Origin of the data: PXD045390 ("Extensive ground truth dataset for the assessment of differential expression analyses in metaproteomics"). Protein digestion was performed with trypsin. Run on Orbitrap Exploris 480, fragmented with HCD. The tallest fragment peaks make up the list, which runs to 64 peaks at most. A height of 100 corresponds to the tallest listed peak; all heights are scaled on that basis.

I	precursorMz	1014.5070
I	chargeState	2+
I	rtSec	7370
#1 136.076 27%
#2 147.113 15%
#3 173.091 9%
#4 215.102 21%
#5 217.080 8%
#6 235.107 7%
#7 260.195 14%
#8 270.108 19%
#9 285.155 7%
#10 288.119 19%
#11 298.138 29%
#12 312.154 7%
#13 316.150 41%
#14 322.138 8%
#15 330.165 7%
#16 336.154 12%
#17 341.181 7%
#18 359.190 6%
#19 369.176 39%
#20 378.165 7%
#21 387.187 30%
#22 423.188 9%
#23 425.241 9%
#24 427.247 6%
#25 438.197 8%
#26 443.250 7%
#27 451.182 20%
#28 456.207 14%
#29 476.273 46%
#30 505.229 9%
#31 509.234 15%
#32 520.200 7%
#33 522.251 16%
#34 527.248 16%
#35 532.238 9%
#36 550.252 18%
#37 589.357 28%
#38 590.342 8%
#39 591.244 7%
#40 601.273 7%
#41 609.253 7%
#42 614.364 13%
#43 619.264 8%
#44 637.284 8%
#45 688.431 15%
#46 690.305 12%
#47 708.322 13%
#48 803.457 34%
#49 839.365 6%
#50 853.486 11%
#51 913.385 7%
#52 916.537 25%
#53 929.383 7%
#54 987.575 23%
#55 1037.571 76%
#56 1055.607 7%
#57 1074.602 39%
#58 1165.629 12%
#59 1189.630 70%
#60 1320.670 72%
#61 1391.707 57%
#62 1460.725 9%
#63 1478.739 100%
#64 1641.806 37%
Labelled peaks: 1478.739 y14; 1320.670 y12; 1189.630 y11; 1391.707 y13; 476.273 y4; 316.150 b3; 369.176 b4-H2O; 1074.602 y10; 1641.806 y15; 803.457 y7; 387.187 b4; 298.138 b3-H2O; 589.357 y5; 136.076 Imm-Y; 916.537 y8; 987.575 y9; 215.102 b2; 451.182 internal-DTAY; 270.108 internal-DTA-H2O; 288.119 internal-DTA; 550.252 b5; 688.431 y6; 147.113 y1; 260.195 y2; 708.322 b7; 690.305 b7-H2O; 336.154 internal-TAY; 423.188 internal-TAYS; 532.238 b5-H2O; 173.091 internal-TA; 1460.725 y14-H2O; 217.080 internal-DT; 619.264 b6-H2O; 637.284 b6; 322.138 internal-AYS; 443.250 internal-ISEI; 330.165 internal-ISE; 312.154 internal-ISE-H2O; 235.107 internal-AY; 839.365 b8
Best candidate: VDTAYSAMDSAIDVISEIK
Certainty: 0.90
Mass error: +11.1 ppm | Residues whose order the peaks leave open: V1-D2, S16-E17